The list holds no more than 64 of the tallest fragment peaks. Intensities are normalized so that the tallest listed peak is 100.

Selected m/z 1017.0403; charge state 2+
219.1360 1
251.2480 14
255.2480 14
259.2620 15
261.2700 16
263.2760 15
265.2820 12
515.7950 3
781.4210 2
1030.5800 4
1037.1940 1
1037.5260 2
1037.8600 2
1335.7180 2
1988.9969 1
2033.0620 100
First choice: (tmtpro)-DC(cam)LTQAC(cam)SALTGK(tmtpro)
Chance of being right: 60%
Not ruled out: something unlisted (prob. 40%)
Neutral mass: 2032.066 Da
Fragment ions:
- 2033.0620: prec

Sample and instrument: Sample origin: Cricetulus griseus. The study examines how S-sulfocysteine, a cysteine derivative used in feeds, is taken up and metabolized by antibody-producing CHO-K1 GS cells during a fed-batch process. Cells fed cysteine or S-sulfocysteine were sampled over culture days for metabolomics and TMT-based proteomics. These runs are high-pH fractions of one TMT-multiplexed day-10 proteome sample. Sample conditions: run type: fraction series; strain: CHO-K1 GS; material: cells; extract: tryptic peptides, high pH reversed-phase fraction; fraction: fraction 3. The proteins were cleaved with trypsin. The mass spectrometer used for acquisition was timsTOF Pro.